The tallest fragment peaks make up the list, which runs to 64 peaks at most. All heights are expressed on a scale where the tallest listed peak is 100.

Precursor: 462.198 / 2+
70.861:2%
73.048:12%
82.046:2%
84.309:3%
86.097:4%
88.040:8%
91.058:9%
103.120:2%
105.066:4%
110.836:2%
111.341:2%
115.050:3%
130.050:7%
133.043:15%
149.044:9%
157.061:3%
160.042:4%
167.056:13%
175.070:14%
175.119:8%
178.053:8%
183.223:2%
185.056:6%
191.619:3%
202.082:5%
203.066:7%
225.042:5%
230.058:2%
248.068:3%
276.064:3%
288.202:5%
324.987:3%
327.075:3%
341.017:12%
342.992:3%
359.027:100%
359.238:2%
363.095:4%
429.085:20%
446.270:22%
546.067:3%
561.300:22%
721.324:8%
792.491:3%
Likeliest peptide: DSC(cam)DSALR
Posterior probability: 99%
Elemental formula: C34H58N12O16S; Explained intensity: 33%; Cleavages seen: 6 of 7; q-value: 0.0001; Neutral mass: 922.381 Da
Peaks accounted for:
| m/z | ion |
|---|---|
| 561.30 | y5 |
| 446.27 | y4 |
| 133.04 | Imm-C(cam) |
| 175.07 | a2 |
| 721.32 | y6 |
| 88.04 | a1 |
| 175.12 | y1 |
| 203.07 | b2 |
| 185.06 | b2-H2O |
| 288.20 | y2 |
| 86.10 | Imm-L/I |
| 363.10 | b3 |
| 359.24 | y3 |

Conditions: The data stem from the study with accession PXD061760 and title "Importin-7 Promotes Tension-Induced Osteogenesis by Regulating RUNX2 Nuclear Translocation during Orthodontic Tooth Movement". Organism: Rattus norvegicus. Sample details: material: bone marrow mesenchymal stem cells (lysate); pull-down: IgG control; extract: immunoprecipitate. Enzyme: trypsin. Source instrument: Q Exactive. The software merged each recognised isotope cluster into one peak at charge 1.